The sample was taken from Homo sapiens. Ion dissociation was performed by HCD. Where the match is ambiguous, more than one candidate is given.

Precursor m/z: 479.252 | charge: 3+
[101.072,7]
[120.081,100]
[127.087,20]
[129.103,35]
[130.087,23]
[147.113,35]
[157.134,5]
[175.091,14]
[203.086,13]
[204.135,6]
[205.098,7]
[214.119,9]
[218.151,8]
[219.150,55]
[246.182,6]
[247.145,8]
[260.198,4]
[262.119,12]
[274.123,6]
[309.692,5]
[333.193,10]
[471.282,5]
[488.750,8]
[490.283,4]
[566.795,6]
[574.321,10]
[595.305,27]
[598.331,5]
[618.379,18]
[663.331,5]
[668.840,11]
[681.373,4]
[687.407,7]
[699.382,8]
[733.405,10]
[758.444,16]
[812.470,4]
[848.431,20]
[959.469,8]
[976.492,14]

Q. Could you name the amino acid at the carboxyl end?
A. It is lysine (K).

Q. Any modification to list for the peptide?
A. No, there is none to report.

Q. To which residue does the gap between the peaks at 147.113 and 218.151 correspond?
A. Here the gap is 71.038, a match for alanine (A) with its residue mass of 71.037.

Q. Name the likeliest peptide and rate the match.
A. VFGGVQDDMRIAK
Confidence: 99%

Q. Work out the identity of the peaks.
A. 120.081 = imm F, 219.150 = a(2), 129.103 = y(1)-18, 147.113 = y(1), 595.305 = y(11)(2+), 130.087 = y(1)-17, 848.431 = y(7), 618.379 = y(5), 976.492 = y(8), 262.119 = int(FGG), 668.840 = y(12)(2+), 733.405 = y(6), 214.119 = int(GGV), 247.145 = b(2), 218.151 = y(2), 959.469 = y(8)-17, 488.750 = y(8)(2+), 101.072 = imm Q, 205.098 = int(FG), 566.795 = y(10)(2+), 309.692 = y(5)(2+)

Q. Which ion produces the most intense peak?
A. m/z 120.081 is assigned as imm F, that is, the immonium ion of phenylalanine.

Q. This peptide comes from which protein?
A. Aldehyde dehydrogenase X, mitochondrial (ALDH1B1, P30837), residues 402 to 414.

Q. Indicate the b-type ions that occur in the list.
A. b2.

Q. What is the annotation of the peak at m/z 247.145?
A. Peak m/z 247.145 -> b(2): the first 2 residues (VF), charge 1+.